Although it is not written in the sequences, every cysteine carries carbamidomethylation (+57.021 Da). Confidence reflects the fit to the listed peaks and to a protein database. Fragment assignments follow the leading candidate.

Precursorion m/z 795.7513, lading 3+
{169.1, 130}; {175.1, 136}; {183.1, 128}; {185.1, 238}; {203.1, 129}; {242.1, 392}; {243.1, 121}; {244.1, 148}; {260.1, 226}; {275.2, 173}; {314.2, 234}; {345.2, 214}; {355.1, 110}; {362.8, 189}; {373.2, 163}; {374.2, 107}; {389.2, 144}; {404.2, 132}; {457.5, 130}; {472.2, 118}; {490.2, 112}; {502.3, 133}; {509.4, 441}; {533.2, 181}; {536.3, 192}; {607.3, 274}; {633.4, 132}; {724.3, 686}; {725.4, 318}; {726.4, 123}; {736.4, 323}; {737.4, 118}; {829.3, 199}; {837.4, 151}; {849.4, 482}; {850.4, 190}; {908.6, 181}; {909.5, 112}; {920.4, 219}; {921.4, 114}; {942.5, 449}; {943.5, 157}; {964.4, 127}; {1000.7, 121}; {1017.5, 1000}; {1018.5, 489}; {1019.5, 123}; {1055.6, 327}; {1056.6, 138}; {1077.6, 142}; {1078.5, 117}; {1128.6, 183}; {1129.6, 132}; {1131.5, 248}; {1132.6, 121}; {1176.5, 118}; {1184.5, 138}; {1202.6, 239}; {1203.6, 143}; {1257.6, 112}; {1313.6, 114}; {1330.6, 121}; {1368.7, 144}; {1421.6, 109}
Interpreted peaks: 169.1: b2-NH3 | 314.2: y3-H2O | 389.2: y4 | 472.2: b9 2+ | 509.4: y10 2+ | 536.3: y5 | 607.3: y6 | 724.3: b14-H2O 2+ | 736.4: y7 | 737.4: y7 iso1 | 829.3: b8 | 849.4: y8 | 850.4: y8 iso1 | 920.4: y9 | 921.4: y9 iso1 | 942.5: b9 | 943.5: b9 iso1 | 1017.5: y10 | 1018.5: y10 iso1 | 1055.6: b10 | 1056.6: b10 iso1 | 1131.5: y11 | 1132.6: y11 iso1 | 1202.6: y12 | 1203.6: y12 iso1 | 1313.6: y13-NH3 | 1330.6: y13 | 1368.7: b13
Candidates:
  GKGTLEDQIIQANPALEAFGNAK, 0.99
Modified residues: none
Monoisotopic mass: 2384.2336 Da
Share of listed intensity explained: 57%
Bond coverage: 12 of 22
Protein: Myosin-7 (MYH7, P12883)
Location: 212-234
Taxon: Homo sapiens
Termini: one end was not made by the enzyme
Order not fixed by the main ion series: G1-Q8, G20-K23

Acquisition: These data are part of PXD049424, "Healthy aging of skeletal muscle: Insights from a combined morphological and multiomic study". The specimen is from Homo sapiens. Conditions of this sample: material: skeletal muscle biopsy; clinical group: healthy (no neuromuscular disorder); extract: whole tissue protein lysate, tryptic digest. The digestion used trypsin. Instrument used: Orbitrap Fusion Lumos. Fragmentation used: HCD. Fragment m/z values are accurate only to about 0.5.